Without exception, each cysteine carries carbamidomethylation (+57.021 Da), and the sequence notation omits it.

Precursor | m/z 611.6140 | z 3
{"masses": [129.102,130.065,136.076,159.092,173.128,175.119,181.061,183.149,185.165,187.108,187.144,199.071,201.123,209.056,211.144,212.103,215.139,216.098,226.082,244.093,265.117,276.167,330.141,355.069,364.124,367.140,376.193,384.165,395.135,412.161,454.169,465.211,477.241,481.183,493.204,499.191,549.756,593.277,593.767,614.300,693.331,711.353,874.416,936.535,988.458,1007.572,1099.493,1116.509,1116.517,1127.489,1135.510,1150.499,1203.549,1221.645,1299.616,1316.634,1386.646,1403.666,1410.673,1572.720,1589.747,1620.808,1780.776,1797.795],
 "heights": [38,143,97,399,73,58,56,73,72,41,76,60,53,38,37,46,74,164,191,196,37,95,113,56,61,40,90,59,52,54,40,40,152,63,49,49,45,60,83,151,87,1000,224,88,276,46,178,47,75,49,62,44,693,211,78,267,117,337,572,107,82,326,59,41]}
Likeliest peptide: ENWSLSQNYPHTSNR
Est. probability: 0.99
Molecular formula: C78H113N25O27; Mass error: -2.0 ppm; Matched intensity: 65%; Cleavages seen: 12 of 14; Protein's organism: Arabidopsis thaliana; Neutral mass: 1831.820 Da; Residues whose order the peaks leave open: E1-N2, S13-N14
Fragment matches:
y1 175.12
y3 376.19
y4 477.24
y5 614.30
y6 711.35
y7 874.42
y8 988.46
y9 1116.52
y10 1203.55
y11 1316.63
y12 1403.67
y13 1589.75
b2 244.09
y9-NH3 1099.49
y9-H2O^2 549.76
y10-H2O^2 593.28
y10-NH3^2 593.77
y11-NH3 1299.62
y12-NH3 1386.65
y13-NH3 1572.72
b2-H2O 226.08
b3-H2O 412.16
b4-H2O 499.19
a2 216.10
internal SL-CO 173.13
internal SL 201.12
internal SQN 330.14
internal SQNY 493.20
immonium Y 136.08
immonium W 159.09

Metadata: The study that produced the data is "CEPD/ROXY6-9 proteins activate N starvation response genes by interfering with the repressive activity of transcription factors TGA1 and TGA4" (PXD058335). Source species: Arabidopsis thaliana. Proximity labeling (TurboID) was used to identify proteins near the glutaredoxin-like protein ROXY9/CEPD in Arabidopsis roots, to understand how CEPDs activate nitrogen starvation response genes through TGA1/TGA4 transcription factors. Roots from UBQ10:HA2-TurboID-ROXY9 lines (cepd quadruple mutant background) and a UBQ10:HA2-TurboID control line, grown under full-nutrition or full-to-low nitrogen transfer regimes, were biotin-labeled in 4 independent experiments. Conditions of this sample: strain: Col-0; material: root; treatment: biotin 150 µM, 1 h; extract: streptavidin pull-down of biotinylated proteins. The peptides come from proteins digested with trypsin. Tandem mass spectra were obtained on Q Exactive HF. Multiply charged fragments may be listed at their singly charged m/z, since the data were charge-deconvoluted.